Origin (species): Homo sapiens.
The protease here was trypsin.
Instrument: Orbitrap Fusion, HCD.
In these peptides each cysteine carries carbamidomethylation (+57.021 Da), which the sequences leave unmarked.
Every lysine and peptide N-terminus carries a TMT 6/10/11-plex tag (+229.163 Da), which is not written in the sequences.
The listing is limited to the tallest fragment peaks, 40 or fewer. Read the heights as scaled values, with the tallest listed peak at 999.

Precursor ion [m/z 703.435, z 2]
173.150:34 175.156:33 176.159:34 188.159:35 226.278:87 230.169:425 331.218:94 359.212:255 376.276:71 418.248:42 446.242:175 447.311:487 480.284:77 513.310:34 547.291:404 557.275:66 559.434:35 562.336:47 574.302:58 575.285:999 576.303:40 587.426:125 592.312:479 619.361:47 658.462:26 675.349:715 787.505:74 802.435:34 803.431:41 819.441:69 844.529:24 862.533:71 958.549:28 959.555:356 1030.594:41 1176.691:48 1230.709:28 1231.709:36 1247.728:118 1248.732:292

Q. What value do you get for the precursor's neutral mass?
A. The calculation (m/z − 1.00728) × 2 returns 1404.855 Da.

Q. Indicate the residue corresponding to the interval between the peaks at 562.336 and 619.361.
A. The peaks are 57.025 apart, matching glycine (G) with residue mass 57.021.

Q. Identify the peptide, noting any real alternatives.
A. KAEGDAK
Confidence: high
Next best: none found

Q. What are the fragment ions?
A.
cleaved tag	230.169
y1	376.276
y2	447.311
b5^2	480.284
a1	559.434
y3	562.336
b1	587.426
y4	619.361
b2	658.462
b3	787.505
y6	819.441
b4	844.529
b5	959.555
b6	1030.594